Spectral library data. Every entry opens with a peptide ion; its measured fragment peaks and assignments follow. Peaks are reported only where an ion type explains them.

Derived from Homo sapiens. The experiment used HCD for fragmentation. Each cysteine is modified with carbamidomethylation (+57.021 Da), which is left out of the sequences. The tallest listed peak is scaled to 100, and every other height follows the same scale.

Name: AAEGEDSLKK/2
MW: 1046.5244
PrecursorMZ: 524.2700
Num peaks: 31
115.087 49 a2
129.102 48 y1-H2O
130.086 18 y1-NH3
143.081 49 b2
147.113 28 y1
159.076 3 internal EG-CO
169.061 4 internal EG-H2O
173.092 14 internal AE-CO
187.071 13 internal EG
201.087 15 internal AE
242.185 9 internal LK
245.078 3 internal ED
257.198 4 y2-H2O
275.208 27 y2
388.290 4 y3
388.710 4 y7^2
389.126 3 internal GEDS
444.227 57 y8-H2O^2
453.233 13 y8^2
475.324 23 y4
488.748 15 y9^2
515.262 3 precursor-H2O^2
515.757 3 precursor-NH3^2
590.350 29 y5
719.386 13 y6
758.400 4 y7-H2O
776.414 100 y7
887.444 23 y8-H2O
905.455 61 y8
976.486 11 y9
1047.526 3 precursor
Chance of being right: 99%

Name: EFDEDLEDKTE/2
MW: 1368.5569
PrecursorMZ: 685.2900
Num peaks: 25
120.082 39 imm F
148.061 10 y1
217.083 11 internal DE-CO
244.130 21 internal DK
245.078 67 internal DE
249.127 100 a2
259.110 60 b2-H2O
277.121 9 b2
342.093 20 internal DED-H2O
358.161 11 internal EDL
360.103 20 internal DED
374.136 42 b3-H2O
377.203 19 y3
473.189 9 internal DEDL
486.253 13 internal LEDK
492.233 54 y4
503.174 9 b4-H2O
603.260 20 y5-H2O
618.207 42 b5-H2O
621.267 62 y5
734.357 47 y6
849.385 38 y7
960.428 17 y8-H2O
978.421 17 y8
1093.465 52 y9
Chance of being right: 99%

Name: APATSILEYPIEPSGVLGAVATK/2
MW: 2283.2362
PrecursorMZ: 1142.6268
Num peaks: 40
141.102 6 a2
169.097 10 b2
240.134 3 b3
248.160 3 y2
252.134 19 internal PAT-H2O
270.144 24 internal PAT
313.187 3 a4
319.197 14 y3
323.171 7 b4-H2O
341.183 15 b4
357.176 9 internal PATS
410.204 11 b5-H2O
418.266 8 y4
428.215 6 b5
470.262 11 internal PATSI
513.302 12 a6
523.287 22 b6-H2O
541.298 18 b6
546.329 12 y6
583.345 10 internal PATSIL
626.386 6 a7
636.376 11 b7-H2O
654.383 12 b7
659.411 9 y7
765.412 10 b8-H2O
783.423 26 b8
815.502 3 y9
918.495 3 a9
928.479 11 b9-H2O
946.489 23 b9
999.582 47 y11
1128.637 10 y12
1241.708 3 y13
1285.670 3 b12
1338.761 100 y14
1501.819 28 y15
1502.824 29 y15 isotope
1630.859 16 y16
1743.970 11 y17
1744.960 14 y17 isotope
Chance of being right: 99%

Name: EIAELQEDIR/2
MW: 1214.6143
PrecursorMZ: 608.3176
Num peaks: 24
173.094 6 internal AE-CO
175.121 34 y1
201.089 38 internal AE
214.157 3 internal LQ-CO
215.141 100 a2
225.126 22 b2-H2O
242.152 12 internal LQ
243.136 26 b2
288.206 68 y2
296.163 19 b3-H2O
314.174 11 b3
403.234 11 y3
425.206 12 b4-H2O
443.218 5 b4
486.224 3 internal LQED
532.280 34 y4
642.327 5 y5-H2O
643.312 9 y5-NH3
660.339 60 y5
773.423 72 y6
884.450 5 y7-H2O
902.468 46 y7
955.499 4 y8-H2O
973.506 99 y8
Chance of being right: 99%